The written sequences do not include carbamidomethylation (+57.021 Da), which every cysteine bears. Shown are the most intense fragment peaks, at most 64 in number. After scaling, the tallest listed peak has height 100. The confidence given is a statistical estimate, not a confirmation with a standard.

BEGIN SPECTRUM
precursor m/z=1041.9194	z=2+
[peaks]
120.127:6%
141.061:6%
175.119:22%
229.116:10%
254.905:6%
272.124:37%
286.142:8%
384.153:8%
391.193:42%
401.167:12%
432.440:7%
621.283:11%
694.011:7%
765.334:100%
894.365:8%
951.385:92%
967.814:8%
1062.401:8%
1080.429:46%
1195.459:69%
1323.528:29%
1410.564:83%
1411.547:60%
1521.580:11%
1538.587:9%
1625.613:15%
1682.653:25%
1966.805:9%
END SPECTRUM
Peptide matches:
- GDVEGSQSQDEGEGSTESER (prob. 99%)
Elemental formula: C78H123N25O42
Precursor mass error: -0.7 ppm
Matched intensity: 80%
Backbone bonds with an ion: 12 of 19
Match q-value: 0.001
Species: Gallus gallus
Order not fixed by the main ion series: G1-V3, G5-Q7, G14-S15, T16-E17, S18-E19
Assignments: 765.334 is y7 | 951.385 is y9 | 1410.564 is y13 | 1195.459 is y11 | 1080.429 is y10 | 391.193 is y3 | 272.124 is b3 | 1323.528 is y12 | 1682.653 is y16 | 175.119 is y1 | 401.167 is b4 | 621.283 is y5 | 1521.580 is y14-NH3 | 229.116 is int. VE | 286.142 is int. VEG | 894.365 is y8

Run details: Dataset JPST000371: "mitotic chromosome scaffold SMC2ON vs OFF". Sample origin: Gallus gallus. The sample: material: mitotic chromosome scaffold; silac mix: SMC2 on versus SMC2 off. Protease: trypsin. Note that the instrument was LTQ Orbitrap Velos.